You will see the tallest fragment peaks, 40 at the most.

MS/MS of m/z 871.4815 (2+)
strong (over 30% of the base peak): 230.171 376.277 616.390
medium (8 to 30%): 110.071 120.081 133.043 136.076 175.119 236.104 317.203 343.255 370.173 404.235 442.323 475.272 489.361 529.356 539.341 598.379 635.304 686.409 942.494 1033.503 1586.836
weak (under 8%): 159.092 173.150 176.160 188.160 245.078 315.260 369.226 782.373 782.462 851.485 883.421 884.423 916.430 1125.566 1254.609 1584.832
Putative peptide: [TMT6plex]-SSAC[Carbamidomethyl]FTLQELK[TMT6plex] (99%)
Molecular formula: C71[13C]8H130N16[15N]2O23S
Monoisotopic mass: 1740.9486 Da
Intensity explained: 47%
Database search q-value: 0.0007
Protein's organism: Homo sapiens
Precursor neutral mass: 1740.948 Da
Stretches of unproven order: L7-E9
Ion assignments: y1 = 376.277, y2 = 489.361, b1 = 317.203, b2 = 404.235, b3 = 475.272, b4 = 635.304, b5 = 782.373, b6 = 883.421, imm(F) = 120.081, imm(C(cam)) = 133.043, intact tag = 230.171, b6+i = 884.423

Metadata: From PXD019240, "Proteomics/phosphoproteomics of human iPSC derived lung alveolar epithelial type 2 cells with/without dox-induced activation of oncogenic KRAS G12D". The sample under study is from Homo sapiens. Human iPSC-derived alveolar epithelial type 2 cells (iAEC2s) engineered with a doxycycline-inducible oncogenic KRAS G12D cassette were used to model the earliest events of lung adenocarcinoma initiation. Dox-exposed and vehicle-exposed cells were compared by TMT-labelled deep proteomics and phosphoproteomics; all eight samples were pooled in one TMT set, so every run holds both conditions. The proteins were cleaved with trypsin. Instrument of acquisition: Q Exactive HF-X. Multiply charged fragments may be listed at their singly charged m/z, since the data were charge-deconvoluted.